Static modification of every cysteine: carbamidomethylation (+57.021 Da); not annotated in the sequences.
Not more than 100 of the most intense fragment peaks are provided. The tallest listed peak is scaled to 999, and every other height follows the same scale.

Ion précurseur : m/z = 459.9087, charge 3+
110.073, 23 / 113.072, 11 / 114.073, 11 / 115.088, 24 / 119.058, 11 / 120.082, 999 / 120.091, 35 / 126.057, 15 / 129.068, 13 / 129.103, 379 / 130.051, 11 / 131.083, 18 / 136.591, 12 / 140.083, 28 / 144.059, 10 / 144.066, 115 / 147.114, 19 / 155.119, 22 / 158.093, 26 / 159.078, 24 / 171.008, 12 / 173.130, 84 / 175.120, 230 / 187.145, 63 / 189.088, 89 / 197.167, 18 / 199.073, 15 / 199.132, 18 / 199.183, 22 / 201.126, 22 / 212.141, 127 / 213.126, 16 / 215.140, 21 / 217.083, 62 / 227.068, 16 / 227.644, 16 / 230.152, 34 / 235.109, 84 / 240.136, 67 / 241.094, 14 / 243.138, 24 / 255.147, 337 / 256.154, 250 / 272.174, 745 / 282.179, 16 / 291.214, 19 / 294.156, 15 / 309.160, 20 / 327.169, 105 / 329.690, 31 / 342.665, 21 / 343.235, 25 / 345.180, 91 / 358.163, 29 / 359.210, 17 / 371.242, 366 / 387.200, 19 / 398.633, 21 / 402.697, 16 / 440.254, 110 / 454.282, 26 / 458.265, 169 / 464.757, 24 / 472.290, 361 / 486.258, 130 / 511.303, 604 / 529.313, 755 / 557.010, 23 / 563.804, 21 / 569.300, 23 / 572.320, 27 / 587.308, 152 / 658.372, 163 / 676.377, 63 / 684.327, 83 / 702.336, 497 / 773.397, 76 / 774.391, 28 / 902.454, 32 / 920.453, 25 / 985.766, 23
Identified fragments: 120.082 (imm(F)); 529.313 (y5); 272.174 (y2); 511.303 (y5-18); 702.336 (b6); 371.242 (y3); 472.290 (y4); 255.147 (y2-17); 256.154 (y5-18(2+)); 175.120 (y1); 458.265 (b4); 658.372 (y6-18); 587.308 (b5); 486.258 (int KIED); 212.141 (int TK-18); 440.254 (b4-18); 327.169 (b3-18); 345.180 (b3); 189.088 (a2); 173.130 (int TV-28); 684.327 (b6-18); 773.397 (y7-18); 676.377 (y6); 217.083 (b2); 230.152 (int TK); 329.690 (y6-18(2+)); 358.163 (int IED); 774.391 (y7-17); 572.320 (y10-18(2+)); 158.093 (y1-17); 454.282 (y4-18); 343.235 (int TKI); 920.453 (y8); 243.138 (int IE); 159.078 (int GT); 569.300 (b5-18); 201.126 (int TV); 342.665 (b6-18(2+)); 215.140 (int IE-28); 387.200 (y7-18(2+)); 131.083 (int GT-28); 227.644 (y4-18(2+)); 294.156 (b5(2+)); 199.073 (b2-18); 136.591 (y2(2+))
Top hit: DTKIEDFGTVPR
How sure: firm, 99%
Formula: C60H96N16O21; Bond coverage: 10 of 11; Source protein: Cell growth regulator with RING finger domain protein 1 (CGRRF1, Q99675); Residues: 157-168; Protein's organism: Homo sapiens; Neutral mass: 1376.704 Da; Order taken from the database: D1-T2

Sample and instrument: Sample from Homo sapiens. Peptides were produced with trypsin as the protease. Fragmented by HCD.